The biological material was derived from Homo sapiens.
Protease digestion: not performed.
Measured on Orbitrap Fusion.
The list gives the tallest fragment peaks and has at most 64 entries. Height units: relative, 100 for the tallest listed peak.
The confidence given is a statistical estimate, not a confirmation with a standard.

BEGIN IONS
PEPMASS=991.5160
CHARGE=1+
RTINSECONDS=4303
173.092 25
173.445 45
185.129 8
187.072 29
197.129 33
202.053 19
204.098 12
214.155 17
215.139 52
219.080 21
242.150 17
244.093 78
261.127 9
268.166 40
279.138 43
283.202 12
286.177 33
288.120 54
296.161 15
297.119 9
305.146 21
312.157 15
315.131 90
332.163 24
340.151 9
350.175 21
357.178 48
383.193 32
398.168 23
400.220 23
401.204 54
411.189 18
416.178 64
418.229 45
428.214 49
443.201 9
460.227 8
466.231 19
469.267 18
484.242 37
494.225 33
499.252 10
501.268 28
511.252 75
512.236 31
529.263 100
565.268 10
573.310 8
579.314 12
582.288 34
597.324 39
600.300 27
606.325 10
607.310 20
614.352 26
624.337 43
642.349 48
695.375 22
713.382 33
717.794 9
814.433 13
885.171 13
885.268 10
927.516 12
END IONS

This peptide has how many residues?
9 residues.

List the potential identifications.
LTADQIAM[+15.9949]L
P(correct): 0.99
Also possible: none

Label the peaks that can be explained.
279.138 is y2, 350.175 is y3, 215.139 is b2, 286.177 is b3, 401.204 is b4, 529.263 is b5, 642.349 is b6, 713.382 is b7, 261.127 is y2-18, 332.163 is y3-18, 814.433 is y8-64, 383.193 is b4-18, 511.252 is b5-18, 512.236 is b5-17, 624.337 is b6-18, 695.375 is b7-18, 501.268 is a5, 614.352 is a6, 927.516 is precursor-64, 288.120 is internal-TAD, 315.131 is internal-ADQ, 357.178 is internal-DQI, 416.178 is internal-TADQ, 428.214 is internal-ADQI, 460.227 is internal-QIAM[+15.9949]